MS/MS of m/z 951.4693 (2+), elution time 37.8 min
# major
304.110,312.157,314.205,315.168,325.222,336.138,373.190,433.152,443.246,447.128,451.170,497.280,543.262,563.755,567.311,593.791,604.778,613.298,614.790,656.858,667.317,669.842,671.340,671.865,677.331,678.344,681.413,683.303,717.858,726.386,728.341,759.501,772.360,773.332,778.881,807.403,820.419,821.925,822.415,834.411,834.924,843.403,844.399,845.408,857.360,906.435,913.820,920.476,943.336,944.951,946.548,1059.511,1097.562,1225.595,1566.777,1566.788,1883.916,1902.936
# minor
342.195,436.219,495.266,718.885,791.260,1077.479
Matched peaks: 336.138 = y_3+ +TSE; 451.170 = y_4+ +D; 677.331 = y_6+ +LL; 1059.511 = y_10+; 315.168 = b_3+ +KDA; 543.262 = b_5+ +PM; 772.360 = b_7+ +TQ; 843.403 = b_8+ +A; 563.755 = b_11++ +PDA; 1225.595 = b_12+ +V; 613.298 = b_12++; 669.842 = b_13++ +L; 726.386 = b_14++ +L; 1566.788 = b_15+ +D; 834.411 = b_16++ +T; 433.152 = y_4-H2O+; 604.778 = b_12-NH3++; 717.858 = b_14-NH3++
ID: KDAPMTQAPDAVLLDTSE
How sure: fairly high, 90%
Competing matches: none found
PTMs: none
Mass error: +8.0 ppm
Share of listed intensity explained: 38%
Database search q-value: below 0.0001
Species: Caulobacter vibrioides
Order taken from the database: K1-A3, P4-M5, T6-Q7, P9-A11, S17-E18

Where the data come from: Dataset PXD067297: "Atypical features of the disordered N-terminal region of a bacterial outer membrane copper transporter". In terms of species, the sample is from Caulobacter vibrioides NA1000. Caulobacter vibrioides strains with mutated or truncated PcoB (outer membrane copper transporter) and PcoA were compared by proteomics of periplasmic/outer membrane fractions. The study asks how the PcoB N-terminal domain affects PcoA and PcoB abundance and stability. Sample conditions: strain: NA1000; medium: PYE. Protein digestion was performed with trypsin. Note that the instrument was timsTOF Pro.